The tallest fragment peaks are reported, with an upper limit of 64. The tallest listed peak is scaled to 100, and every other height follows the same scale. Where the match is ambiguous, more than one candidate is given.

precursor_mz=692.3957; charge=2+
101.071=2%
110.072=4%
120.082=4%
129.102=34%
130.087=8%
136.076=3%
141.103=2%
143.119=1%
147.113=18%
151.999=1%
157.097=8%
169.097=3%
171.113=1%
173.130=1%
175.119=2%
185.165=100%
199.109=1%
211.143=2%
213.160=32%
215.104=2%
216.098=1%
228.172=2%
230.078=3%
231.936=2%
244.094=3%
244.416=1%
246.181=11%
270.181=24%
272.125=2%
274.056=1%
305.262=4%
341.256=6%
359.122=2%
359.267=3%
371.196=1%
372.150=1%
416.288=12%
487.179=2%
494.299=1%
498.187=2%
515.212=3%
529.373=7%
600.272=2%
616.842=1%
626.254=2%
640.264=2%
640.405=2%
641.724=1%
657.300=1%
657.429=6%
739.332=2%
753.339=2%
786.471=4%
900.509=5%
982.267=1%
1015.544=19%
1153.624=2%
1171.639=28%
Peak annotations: 147.113 y1+, 246.181 y2+, 359.267 y3+, 416.288 y4+, 529.373 y5+, 657.429 y6+, 786.471 y7+, 900.509 y8+, 1015.544 y9+, 1171.639 y11+, 213.160 b2+, 270.181 b3+, 129.102 y1-H2O+, 130.087 y1-NH3+, 228.172 y2-H2O+, 341.256 y3-H2O+, 640.405 y6-NH3+, 1153.624 y11-H2O+, 185.165 a2+, 143.119 int. LG-CO, 157.097 int. VG, 171.113 int. LG, 215.104 int. VD, 216.098 int. NE-CO, 230.078 int. DN, 244.094 int. NE, 272.125 int. GVD, 359.122 int. DNE, 372.150 int. NEQ, 487.179 int. DNEQ, 101.071 immonium Q
Proposed peptides: {"LVGVDNEQLGIVK": "99%"}
Modified residues: none; Formula: C61H106N16O20; Calculated mass: 1382.7769 Da; Precursor error: -0.1 ppm; Explained intensity: 87%; Source protein: Translation initiation factor IF-3 (infC, A0AAE5ZCV1); Residues: 20-32; Observed mass: 1382.777 Da; Order taken from the database: L1-V2

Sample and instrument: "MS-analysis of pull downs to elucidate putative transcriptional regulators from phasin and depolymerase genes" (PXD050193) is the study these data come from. The sample was taken from Cupriavidus necator H16. Conditions of this sample: strain: Re2058/pCB113 (derived from H16); material: promoter pull-down eluate from crude protein extract; medium: mineral salts medium with canola oil and urea; treatment: promoter DNA pull-down. Proteolytic enzyme: trypsin. Instrument for these spectra: Q Exactive HF. Peaks come from MaxQuant's processed lists, in which most multiply charged fragments are given as 1+.